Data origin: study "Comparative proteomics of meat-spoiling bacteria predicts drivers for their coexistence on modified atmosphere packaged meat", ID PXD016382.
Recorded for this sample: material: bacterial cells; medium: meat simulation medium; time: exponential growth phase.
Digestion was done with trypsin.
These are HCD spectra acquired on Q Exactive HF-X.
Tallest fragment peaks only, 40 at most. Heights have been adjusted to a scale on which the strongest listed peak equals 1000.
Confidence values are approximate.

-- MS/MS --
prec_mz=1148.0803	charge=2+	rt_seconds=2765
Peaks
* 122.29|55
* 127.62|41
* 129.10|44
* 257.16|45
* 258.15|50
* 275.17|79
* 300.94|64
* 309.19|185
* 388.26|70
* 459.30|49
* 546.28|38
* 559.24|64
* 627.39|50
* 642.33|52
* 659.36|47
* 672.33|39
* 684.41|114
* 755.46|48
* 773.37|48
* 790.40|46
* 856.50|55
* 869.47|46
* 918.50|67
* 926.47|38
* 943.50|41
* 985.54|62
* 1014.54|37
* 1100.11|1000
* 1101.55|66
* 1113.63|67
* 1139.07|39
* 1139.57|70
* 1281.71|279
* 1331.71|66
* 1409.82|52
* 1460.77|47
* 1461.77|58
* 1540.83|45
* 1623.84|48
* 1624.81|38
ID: VTQDDLYESMKETAGPAALQK [secure, 99%]
Elemental formula: C98H159N25O36S | Calculated mass: 2294.1100 Da | Precursor mass error: +15.7 ppm | Protein: Foldase protein PrsA (prsA, A0A2R7ZZU4) | Protein positions: 33-53 | Organism: Carnobacterium divergens | Neutral mass: 2294.146 Da | Order taken from the database: V1-D4, S9-M10, T13-A14, P16-A17, Q20-K21
Fragment matches:
* 129.10 = y1-H2O
* 257.16 = y2-H2O
* 258.15 = y2-NH3
* 275.17 = y2
* 388.26 = y3
* 459.30 = y4
* 559.24 = b5
* 627.39 = y6
* 672.33 = b6
* 684.41 = y7
* 856.50 = y9
* 926.47 = y17++
* 985.54 = y10
* 1113.63 = y11
* 1139.07 = precursor-H2O++
* 1139.57 = precursor-NH3++
* 1331.71 = y13
* 1460.77 = y14
* 1461.77 = y14 M+1
* 1623.84 = y15